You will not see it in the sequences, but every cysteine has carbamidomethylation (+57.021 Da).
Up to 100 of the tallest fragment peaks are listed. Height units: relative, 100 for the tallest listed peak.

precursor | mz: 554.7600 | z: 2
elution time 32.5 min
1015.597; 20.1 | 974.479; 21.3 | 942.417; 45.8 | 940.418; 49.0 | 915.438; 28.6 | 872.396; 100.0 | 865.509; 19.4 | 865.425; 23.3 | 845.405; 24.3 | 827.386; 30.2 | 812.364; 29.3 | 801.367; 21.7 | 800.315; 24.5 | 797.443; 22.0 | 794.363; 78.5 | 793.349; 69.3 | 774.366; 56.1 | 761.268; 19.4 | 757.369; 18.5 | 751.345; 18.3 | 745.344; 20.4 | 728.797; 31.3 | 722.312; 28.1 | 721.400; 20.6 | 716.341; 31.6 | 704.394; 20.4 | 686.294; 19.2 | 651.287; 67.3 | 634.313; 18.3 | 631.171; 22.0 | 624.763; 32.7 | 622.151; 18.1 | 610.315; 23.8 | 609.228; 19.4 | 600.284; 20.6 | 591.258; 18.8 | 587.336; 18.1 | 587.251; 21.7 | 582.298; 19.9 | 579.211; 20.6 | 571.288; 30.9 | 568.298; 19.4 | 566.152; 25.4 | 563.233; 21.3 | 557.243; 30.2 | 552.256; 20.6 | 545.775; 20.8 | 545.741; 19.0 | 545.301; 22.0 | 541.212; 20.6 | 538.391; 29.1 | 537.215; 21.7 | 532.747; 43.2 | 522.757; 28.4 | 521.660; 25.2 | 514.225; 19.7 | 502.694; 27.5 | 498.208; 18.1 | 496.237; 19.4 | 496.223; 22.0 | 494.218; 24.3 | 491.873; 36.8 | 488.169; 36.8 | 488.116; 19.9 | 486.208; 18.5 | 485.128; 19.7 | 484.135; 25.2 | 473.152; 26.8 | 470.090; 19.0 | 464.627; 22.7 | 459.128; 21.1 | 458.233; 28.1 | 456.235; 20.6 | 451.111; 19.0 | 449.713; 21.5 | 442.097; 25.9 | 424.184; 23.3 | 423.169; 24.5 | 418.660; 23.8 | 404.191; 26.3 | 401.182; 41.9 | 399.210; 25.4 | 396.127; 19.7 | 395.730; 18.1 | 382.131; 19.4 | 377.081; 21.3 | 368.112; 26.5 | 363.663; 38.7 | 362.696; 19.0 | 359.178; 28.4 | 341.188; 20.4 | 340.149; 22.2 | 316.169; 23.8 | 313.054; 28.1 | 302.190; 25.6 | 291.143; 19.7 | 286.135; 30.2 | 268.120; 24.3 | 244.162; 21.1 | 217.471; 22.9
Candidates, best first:
1. APFAAHGYGAF: 99%
PTMs: none
Elemental formula: C54H69N13O13
Error: -7.5 ppm
Matched intensity: 15%
Cleavages seen: 6 of 10
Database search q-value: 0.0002
Termini: one end was not made by the enzyme
Residues the ladder does not order: A1-P2, G7-G9, A10-F11
Assigned peaks: 316.17 [b3], 458.23 [b5], 514.23 [y5], 634.31 [b7-H2O], 651.29 [y6], 722.31 [y7], 793.35 [y8], 872.40 [b9], 940.42 [y9]

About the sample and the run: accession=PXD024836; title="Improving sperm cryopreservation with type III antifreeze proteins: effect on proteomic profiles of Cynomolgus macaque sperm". Sample details: organism: Macaca fascicularis; material: sperm. Digestion enzyme: trypsin. Measured on timsTOF Pro.